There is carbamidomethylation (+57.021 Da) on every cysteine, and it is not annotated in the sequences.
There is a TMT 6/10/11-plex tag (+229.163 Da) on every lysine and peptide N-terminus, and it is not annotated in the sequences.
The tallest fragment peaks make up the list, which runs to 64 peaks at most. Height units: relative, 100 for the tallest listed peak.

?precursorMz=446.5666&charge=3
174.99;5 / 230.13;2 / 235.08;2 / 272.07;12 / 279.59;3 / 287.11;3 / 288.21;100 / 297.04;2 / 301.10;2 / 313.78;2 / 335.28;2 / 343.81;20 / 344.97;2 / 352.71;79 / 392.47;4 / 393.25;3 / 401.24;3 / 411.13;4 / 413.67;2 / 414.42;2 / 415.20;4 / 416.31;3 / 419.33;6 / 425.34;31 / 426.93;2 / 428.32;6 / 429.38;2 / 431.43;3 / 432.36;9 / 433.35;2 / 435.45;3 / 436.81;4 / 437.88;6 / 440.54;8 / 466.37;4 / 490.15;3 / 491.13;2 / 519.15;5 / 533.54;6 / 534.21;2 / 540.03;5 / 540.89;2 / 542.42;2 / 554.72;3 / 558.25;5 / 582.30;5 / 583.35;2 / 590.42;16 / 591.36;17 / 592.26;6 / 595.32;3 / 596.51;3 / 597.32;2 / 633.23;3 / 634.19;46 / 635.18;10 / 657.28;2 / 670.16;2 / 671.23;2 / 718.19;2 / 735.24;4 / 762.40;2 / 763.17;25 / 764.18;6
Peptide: AMSDEFRPR
Posterior probability: 99%
Modified residues: only the fixed ones | Error: +1.4 ppm | From protein: Insulin receptor substrate 1 (IRS1, P35568) | Order taken from the database: A1-D4, F6-R7
What each peak is: y4^2+ (288.21), y5^2+ (352.71), b4 (634.19), b5 (763.17), y5-H2O^2+ (343.81), y2 (272.07), b4 iso1 (635.18), precursor-H2O^3+ (440.54), b5 iso1 (764.18), y1 (174.99), b8^2+ (582.30), y3-NH3 (411.13)

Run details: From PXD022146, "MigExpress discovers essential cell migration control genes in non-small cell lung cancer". Sample source (organism): Homo sapiens. Proteolytic enzyme: trypsin. Fragmentation: CID; instrument: Orbitrap Fusion Lumos. Fragment masses are of low resolution, good to about 0.5 m/z.